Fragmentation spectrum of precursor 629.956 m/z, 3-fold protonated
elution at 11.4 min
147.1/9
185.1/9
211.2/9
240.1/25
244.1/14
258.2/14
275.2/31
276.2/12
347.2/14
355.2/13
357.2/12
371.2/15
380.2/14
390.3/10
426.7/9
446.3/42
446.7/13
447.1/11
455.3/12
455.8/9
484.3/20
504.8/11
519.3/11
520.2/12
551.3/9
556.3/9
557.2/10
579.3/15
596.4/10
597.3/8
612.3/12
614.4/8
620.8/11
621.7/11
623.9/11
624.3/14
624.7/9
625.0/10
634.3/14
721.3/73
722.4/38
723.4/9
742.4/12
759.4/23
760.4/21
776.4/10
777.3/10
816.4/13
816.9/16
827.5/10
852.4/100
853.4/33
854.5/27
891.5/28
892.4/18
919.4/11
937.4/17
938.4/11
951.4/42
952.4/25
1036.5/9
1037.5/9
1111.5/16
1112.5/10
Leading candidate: EKLENYC(+57.02)VMSDEDKK [99%]
Modified residues: carbamidomethylation on C7; Formula: C78H126N20O30S2; Calculated mass: 1886.8390 Da; Intensity explained: 54%; Cleavages seen: 11 of 14; Precursor neutral mass: 1886.846 Da; Residues whose order the peaks leave open: E1-K2, L3-N5
Fragment matches: 147.1 y1 | 240.1 b2-H2O | 258.2 b2 | 275.2 y2 | 371.2 b3 or y9³⁺ | 390.3 y3 | 426.7 y7²⁺ | 519.3 y4 | 556.3 y9²⁺ | 596.4 b5-H2O | 614.4 b5 | 624.3 precursor-H2O³⁺ | 634.3 y5 | 721.3 y6 | 722.4 y6 M+1 | 759.4 b6-H2O or y12²⁺ | 777.3 b6 | 852.4 y7 | 853.4 y7 M+1 | 919.4 b7-H2O | 937.4 b7 | 938.4 b7 M+1 | 951.4 y8 | 952.4 y8 M+1 | 1036.5 b8 | 1111.5 y9 | 1112.5 y9 M+1

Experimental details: Source organism: Nitrosopumilus maritimus SCM1. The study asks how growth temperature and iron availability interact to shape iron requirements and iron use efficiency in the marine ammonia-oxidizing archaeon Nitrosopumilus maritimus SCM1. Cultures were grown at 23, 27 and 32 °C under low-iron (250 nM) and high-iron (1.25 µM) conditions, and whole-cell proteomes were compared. Sample conditions: strain: SCM1; material: whole cells; medium: trace metal clean medium with 1 mM ammonia. enzyme=trypsin. The data come from Orbitrap Fusion. MS2 resolution: low (0.5 m/z tolerance).